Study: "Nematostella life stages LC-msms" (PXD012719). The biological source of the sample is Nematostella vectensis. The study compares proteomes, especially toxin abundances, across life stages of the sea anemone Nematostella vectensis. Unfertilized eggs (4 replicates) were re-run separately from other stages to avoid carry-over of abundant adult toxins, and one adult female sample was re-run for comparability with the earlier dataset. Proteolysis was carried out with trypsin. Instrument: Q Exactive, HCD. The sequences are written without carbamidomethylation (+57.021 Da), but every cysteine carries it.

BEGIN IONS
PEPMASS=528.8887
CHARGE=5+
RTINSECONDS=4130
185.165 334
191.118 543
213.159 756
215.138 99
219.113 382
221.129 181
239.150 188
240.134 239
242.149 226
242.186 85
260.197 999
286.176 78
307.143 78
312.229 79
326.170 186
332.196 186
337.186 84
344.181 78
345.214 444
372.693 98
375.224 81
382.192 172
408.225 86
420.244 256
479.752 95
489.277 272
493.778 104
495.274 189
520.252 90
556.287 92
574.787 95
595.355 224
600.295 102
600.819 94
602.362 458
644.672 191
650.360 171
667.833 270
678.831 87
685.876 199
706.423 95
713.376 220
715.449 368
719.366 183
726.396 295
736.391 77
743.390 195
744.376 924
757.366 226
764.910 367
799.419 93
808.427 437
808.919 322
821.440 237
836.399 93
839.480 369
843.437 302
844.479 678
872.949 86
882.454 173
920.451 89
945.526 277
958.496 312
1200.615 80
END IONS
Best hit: TAIQKPAPAFSGTAVNKHGEFIDLK - fairly confident, 90%
Modifications: none | Molecular formula: C120H190N32O35 | Theoretical neutral mass: 2639.4071 Da | Error: -0.0 ppm | Matched intensity: 25% | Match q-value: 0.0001 | Neutral mass: 2639.407 Da
Peak identities:
ion	m/z
y(2)	260.197
y(3)	375.224
y(7)	821.440
y(8)	958.496
y(8)^2	479.752
y(10)^2	600.819
y(11)^2	650.360
y(12)^2	685.876
y(13)^2	736.391
y(14)^2	764.910
y(15)^2	808.427
b(3)	286.176
y(2)-H2O	242.186
y(15)-H2O^2	799.419
y(16)-H2O^2	872.949
int. APA	240.134
int. PAPA	337.186